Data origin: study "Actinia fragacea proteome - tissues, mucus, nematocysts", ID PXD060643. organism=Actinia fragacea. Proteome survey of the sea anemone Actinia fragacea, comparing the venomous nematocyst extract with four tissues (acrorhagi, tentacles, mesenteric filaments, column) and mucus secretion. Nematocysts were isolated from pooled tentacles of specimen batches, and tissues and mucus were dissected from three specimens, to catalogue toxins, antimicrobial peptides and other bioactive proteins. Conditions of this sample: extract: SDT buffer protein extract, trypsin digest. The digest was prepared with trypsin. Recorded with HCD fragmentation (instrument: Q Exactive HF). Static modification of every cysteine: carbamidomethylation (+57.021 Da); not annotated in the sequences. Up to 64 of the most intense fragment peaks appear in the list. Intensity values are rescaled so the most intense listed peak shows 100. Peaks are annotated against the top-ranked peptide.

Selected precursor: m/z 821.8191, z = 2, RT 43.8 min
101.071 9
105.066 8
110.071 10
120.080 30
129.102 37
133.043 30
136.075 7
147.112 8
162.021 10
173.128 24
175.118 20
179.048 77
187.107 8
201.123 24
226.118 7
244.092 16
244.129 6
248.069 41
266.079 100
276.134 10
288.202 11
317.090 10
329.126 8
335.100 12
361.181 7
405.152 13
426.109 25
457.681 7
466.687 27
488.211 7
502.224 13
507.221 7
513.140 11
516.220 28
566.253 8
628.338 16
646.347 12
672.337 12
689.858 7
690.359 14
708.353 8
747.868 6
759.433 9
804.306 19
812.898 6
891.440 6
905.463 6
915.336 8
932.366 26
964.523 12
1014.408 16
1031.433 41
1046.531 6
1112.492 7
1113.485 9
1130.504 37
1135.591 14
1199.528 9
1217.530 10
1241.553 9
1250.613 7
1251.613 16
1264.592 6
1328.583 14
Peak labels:
  179.048 y1 +C
  266.079 y2 +S
  426.109 y3 +C
  513.140 y4 +S
  405.152 b3 +CPF
  804.306 b6 +FDH
  932.366 b7 +Q
  466.687 b7^2
  1031.433 b8 +V
  516.220 b8^2
  1130.504 b9 +V
  1217.530 b10 +S
  248.069 y2-H2O
  915.336 b7-NH3
  457.681 b7-H2O^2
  1014.408 b8-NH3
  507.221 b8-H2O^2
  1112.492 b9-H2O
  1113.485 b9-NH3
  1199.528 b10-H2O
  133.043 a1
  187.107 VS internal
  317.090 SCS-H2O internal
  335.100 SCS internal
  101.071 Imm-Q
  110.071 Imm-H
  120.080 Imm-F
Leading candidate: CPFFDHQVVSCSC
Assignment confidence: 0.90
Mods: only the fixed ones | Molecular formula: C69H99N19O22S3 | Calculated monoisotopic mass: 1641.6374 Da | Matched intensity: 60% | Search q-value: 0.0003 | From protein: Macrophage scavenger receptor types I and II-like (LOC116295359, A0A6P8HUD5) | Residues: 116-128 | Order taken from the database: C1-F3, F4-H6